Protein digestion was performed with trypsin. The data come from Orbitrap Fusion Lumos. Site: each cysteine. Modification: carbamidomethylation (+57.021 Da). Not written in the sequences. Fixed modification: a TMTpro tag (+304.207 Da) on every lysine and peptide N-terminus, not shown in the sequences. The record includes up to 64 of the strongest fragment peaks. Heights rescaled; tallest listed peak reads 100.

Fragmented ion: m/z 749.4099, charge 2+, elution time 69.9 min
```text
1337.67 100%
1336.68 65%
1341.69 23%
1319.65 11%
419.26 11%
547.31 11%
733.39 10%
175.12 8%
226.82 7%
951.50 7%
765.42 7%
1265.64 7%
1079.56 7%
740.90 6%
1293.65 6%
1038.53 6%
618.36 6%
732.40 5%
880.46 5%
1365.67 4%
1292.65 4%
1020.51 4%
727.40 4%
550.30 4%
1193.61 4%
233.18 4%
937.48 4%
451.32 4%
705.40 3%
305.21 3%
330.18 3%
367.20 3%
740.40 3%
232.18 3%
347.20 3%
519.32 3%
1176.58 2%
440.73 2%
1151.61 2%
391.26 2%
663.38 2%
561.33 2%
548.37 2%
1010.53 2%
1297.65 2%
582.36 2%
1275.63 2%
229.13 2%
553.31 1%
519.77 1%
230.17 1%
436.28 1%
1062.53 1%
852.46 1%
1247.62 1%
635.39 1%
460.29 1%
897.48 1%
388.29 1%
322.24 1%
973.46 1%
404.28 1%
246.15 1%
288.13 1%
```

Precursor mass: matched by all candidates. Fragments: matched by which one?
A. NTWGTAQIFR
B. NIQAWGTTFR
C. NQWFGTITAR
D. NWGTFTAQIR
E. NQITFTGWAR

The answer is NQWFGTITAR, option C.

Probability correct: 99%
Assigned peaks: 175.12 is y1+; 246.15 is y2+; 347.20 is y3+; 460.29 is y4+; 561.33 is y5+; 618.36 is y6+; 765.42 is y7+; 951.50 is y8+; 1079.56 is y9+; 419.26 is b1+; 547.31 is b2+; 733.39 is b3+; 880.46 is b4+; 937.48 is b5+; 1038.53 is b6+; 1151.61 is b7+; 229.13 is y2-NH3+; 330.18 is y3-NH3+; 1062.53 is y9-NH3+; 1020.51 is b6-H2O+; 391.26 is a1+; 519.32 is a2+; 705.40 is a3+; 852.46 is a4+; 1010.53 is a6+; 740.40 is parent-H2O++; 740.90 is parent-NH3++; 305.21 is intact tag